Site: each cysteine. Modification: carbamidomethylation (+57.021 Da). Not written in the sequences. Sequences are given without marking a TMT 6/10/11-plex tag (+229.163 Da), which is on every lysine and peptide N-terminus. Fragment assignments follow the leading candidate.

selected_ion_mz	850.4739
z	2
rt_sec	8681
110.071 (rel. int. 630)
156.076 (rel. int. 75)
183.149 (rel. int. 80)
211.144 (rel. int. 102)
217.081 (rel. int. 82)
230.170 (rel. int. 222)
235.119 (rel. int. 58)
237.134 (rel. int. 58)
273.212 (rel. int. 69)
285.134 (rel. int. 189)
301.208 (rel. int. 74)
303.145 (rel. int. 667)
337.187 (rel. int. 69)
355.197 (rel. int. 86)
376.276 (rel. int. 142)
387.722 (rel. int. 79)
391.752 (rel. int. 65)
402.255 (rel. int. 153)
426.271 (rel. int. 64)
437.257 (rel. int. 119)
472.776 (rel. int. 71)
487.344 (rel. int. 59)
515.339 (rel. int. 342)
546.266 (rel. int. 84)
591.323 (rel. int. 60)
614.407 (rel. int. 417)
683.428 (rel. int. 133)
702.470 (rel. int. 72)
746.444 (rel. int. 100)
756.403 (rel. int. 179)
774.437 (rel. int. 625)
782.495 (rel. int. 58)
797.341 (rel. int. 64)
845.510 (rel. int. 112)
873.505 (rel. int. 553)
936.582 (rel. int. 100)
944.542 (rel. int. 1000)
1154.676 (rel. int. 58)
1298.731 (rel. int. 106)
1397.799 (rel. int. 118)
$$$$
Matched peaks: y_2 +HF (303.145); y_5 +SGV (546.266); y_7 +PL (756.403); b_1 +A (301.208); b_2 +T (402.255); b_3 +L (515.339); b_4 +V (614.407); b_5 +C (774.437); b_6 +V (873.505); b_7 +A (944.542); b_9 +PL (1154.676); b_11 +SG (1298.731); b_12 +V (1397.799); y_2-H2O (285.134); a_1 (273.212); a_3 (487.344); a_5 (746.444); a_6 (845.510); int PL-CO (183.149); int PL (211.144); int VH (237.134); int PLSG (355.197); int PLSGVH (591.323); immonium H (110.071); cleaved tag (230.170)
Proposed peptides:
* ATLVCVAPLSGVHF - 99%
Modified residues: only the fixed ones
Calculated monoisotopic mass: 1698.9330 Da
Explained intensity: 83%
Cleavages seen: 10 of 13
Protein match: Ig-like domain-containing protein (A1BG, A0ABI8APP3)
Residues: 232-245
Organism: Felis catus
Neutral mass: 1698.933 Da
Order not fixed by the main ion series: P8-L9, S10-G11, H13-F14

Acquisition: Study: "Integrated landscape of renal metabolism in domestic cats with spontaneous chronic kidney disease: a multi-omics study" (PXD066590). In terms of species, the sample is from Felis catus. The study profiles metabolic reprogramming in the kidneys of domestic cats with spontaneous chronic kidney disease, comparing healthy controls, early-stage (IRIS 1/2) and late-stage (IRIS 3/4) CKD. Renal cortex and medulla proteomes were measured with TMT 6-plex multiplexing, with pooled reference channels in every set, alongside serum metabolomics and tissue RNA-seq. Sample conditions: material: kidney medulla. Protease: trypsin. Instrument of acquisition: Orbitrap Fusion Lumos.